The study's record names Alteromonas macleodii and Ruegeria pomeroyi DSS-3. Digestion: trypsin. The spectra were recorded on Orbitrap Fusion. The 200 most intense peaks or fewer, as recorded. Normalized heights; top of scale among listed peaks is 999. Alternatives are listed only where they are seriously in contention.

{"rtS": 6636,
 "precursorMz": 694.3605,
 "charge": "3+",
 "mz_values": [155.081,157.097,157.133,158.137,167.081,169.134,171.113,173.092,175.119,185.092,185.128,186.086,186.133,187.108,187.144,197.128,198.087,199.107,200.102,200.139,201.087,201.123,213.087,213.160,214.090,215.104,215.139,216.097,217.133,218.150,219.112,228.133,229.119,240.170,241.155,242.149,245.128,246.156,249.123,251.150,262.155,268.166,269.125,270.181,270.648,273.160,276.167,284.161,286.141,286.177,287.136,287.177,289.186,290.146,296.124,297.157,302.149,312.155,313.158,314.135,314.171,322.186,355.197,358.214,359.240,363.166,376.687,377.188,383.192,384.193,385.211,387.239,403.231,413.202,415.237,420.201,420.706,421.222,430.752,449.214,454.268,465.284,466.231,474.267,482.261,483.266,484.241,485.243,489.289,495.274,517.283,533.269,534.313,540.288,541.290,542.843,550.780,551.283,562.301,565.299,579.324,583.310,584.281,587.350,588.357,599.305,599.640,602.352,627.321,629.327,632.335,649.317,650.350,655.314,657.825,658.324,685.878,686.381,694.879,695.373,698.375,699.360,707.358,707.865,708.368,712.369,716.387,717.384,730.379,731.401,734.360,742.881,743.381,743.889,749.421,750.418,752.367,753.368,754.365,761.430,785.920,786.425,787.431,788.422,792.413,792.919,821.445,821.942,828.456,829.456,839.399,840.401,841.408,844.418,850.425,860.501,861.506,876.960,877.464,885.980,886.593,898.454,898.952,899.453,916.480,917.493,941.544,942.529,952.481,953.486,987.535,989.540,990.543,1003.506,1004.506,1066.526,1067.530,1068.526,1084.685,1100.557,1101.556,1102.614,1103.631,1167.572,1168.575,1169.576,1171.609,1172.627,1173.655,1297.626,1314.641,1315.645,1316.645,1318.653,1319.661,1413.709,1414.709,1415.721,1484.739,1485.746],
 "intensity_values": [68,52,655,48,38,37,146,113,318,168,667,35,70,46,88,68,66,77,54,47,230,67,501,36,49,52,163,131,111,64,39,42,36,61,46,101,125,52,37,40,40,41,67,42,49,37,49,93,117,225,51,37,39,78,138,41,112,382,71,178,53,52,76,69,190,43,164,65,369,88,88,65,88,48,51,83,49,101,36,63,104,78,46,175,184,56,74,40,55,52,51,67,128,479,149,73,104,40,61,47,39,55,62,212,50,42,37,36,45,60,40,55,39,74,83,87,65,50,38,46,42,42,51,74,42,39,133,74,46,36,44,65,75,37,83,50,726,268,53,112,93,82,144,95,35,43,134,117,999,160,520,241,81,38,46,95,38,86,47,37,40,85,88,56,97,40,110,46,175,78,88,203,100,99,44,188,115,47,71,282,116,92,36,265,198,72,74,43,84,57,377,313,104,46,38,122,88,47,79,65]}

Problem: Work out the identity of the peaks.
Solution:
175.119 y1+ +R
290.146 y2+ +D
403.231 y3+ +L
540.288 y4+ +H
270.648 y4++
655.314 y5+ +D
752.367 y6+ +P
376.687 y6++
839.399 y7+ +S
420.201 y7++
952.481 y8+ +L
1066.526 y9+ +N
1167.572 y10+ +T
1314.641 y11+ +F
657.825 y11++
1413.709 y12+ +V
707.358 y12++
1484.739 y13+ +A
742.881 y13++
792.413 y14++ +V
898.454 y16++ +PD
599.305 y16+++
185.128 b2+ +AL
286.177 b3+ +T
734.360 y6-H2O+
1297.626 y11-NH3+
649.317 y11-NH3++
268.166 b3-H2O+
650.350 b7-H2O+
749.421 b8-H2O+
157.133 a2+
270.181 int(VAV)
286.141 int(DVA)
296.124 int(TPD-H2O)
312.155 int(PDV)
314.135 int(TPD)
363.166 int(FTN)
383.192 int(PDVA)
413.202 int(TPDV)
482.261 int(PDVAV)
629.327 int(PDVAVF)
158.137 a2+ isotope
186.133 b2+ isotope
287.177 b3+ isotope
313.158 int(PDV) isotope
377.188 y6++ isotope
384.193 int(PDVA) isotope
420.706 y7++ isotope
483.266 int(PDVAV) isotope
541.290 y4+ isotope
599.640 y16+++ isotope
658.324 y11++ isotope
707.865 y12++ isotope
708.368 y12++ 2nd isotope
743.381 y13++ isotope
743.889 y13++ 2nd isotope
750.418 b8-H2O+ isotope
753.368 y6+ isotope
754.365 y6+ 2nd isotope
792.919 y14++ isotope
840.401 y7+ isotope
841.408 y7+ 2nd isotope
898.952 y16++ isotope
899.453 y16++ 2nd isotope
953.486 y8+ isotope
1067.530 y9+ isotope
1068.526 y9+ 2nd isotope
1168.575 y10+ isotope
1169.576 y10+ 2nd isotope
1315.645 y11+ isotope
1316.645 y11+ 2nd isotope
1414.709 y12+ isotope
1415.721 y12+ 2nd isotope
1485.746 y13+ isotope

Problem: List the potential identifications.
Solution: ALTPDVAVFTNLSPDHLDR
Est. probability: 99%
Probable second peptide in the scan: TLIHPAQVEIANTAFAPSEAEIDLAR (4+, m/z 695.12): b2+ 215.139, y2+ 246.156, y3+ 359.240, b4+ 465.284, y4+ 474.267, y5+ 587.350, y6+ 716.387, b7+ 761.430, y7+ 787.431, b8+ 860.501, b9+ 989.540, y9+ 1003.506, y10+ 1100.557, b11+ 1173.655, y12+ 1318.653